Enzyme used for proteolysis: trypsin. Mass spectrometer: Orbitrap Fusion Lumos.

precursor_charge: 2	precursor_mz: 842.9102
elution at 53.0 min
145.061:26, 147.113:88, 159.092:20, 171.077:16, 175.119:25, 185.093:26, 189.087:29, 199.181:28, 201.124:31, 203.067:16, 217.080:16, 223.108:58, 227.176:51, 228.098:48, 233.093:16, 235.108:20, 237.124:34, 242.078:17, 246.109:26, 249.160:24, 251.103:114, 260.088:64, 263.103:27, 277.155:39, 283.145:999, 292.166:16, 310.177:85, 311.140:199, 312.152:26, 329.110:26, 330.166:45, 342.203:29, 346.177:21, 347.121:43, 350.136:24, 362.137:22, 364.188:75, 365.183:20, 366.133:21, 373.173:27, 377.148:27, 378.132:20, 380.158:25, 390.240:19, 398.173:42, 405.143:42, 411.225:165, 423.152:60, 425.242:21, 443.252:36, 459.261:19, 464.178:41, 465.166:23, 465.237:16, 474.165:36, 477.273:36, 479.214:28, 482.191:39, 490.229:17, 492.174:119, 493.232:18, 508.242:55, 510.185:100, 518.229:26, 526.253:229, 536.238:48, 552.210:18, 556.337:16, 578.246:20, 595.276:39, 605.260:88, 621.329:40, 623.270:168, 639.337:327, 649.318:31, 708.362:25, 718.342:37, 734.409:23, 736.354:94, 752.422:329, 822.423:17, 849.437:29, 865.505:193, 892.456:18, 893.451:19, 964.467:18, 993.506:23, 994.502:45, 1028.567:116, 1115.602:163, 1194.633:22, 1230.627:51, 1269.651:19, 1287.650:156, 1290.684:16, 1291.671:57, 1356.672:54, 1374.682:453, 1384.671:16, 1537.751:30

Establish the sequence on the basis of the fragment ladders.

The precursor ion at m/z 842.9102 carries charge 2+, so its neutral mass is 1683.806 Da.

y ions: C-terminus first, starting mass water plus a proton (19.018):
y1 147.113: +128.095 = K
y2 310.177: +163.064 = Y
y3 411.225: +101.048 = T
y4 526.253: +115.028 = a gap consistent with D
y5 639.337: +113.084 = L/I
y6 752.422: +113.085 = L/I
y7 865.505: +113.083 = L/I
y8 1028.567: +163.062 = Y
y9 1115.602: +87.035 = S
y10 1230.627: +115.025 = D
y11 1287.650: +57.023 = G
y12 1374.682: +87.032 = S
y13 1537.751: +163.069 = Y
What remains between the final y ion and the whole peptide (MH+)? 147.06 = F

Series: b; read from: N-terminus; start: a proton (1.007):
b2 311.140: +310.133 = maybe F + Y; order not shown
b3 398.173: +87.033 = S

Combined: FYSGDSYLLL{115.028}TYK. These steps give only the mass of each gap. Each L may be isoleucine.

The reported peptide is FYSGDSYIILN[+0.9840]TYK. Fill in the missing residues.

Gap 115.028 -> N[+0.9840] (115.027)
The peptide's calculated mass is 1683.803 Da.

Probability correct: 99%
Peaks accounted for:
internal-SG	145.061
y1	147.113
internal-N[+0.9840]T-CO	189.087
internal-II-CO	199.181
internal-DS	203.067
internal-N[+0.9840]T	217.080
internal-YS-CO	223.108
internal-II	227.176
internal-YS-H2O	233.093
internal-SGD-H2O	242.078
internal-YI-CO	249.160
internal-YS	251.103
internal-SGD	260.088
internal-YI	277.155
a2	283.145
y2-H2O	292.166
y2	310.177
b2	311.140
internal-LN[+0.9840]T	330.166
internal-ILN[+0.9840]	342.203
internal-SYI-H2O	346.177
internal-SGDS	347.121
internal-SYI	364.188
internal-DSY	366.133
b3-H2O	380.158
internal-YII	390.240
b3	398.173
y3	411.225
internal-YSGD	423.152
internal-ILN[+0.9840]T	443.252
internal-SYII	477.273
internal-DSYI	479.214
internal-LN[+0.9840]TY	493.232
y4-H2O	508.242
y4	526.253
b5-H2O	552.210
y5-H2O	621.329
y5	639.337
y6-H2O	734.409
y6	752.422
y7	865.505
y8	1028.567
y9	1115.602
y10	1230.627
y11-H2O	1269.651
y11	1287.650
y12-H2O	1356.672
y12	1374.682
y13	1537.751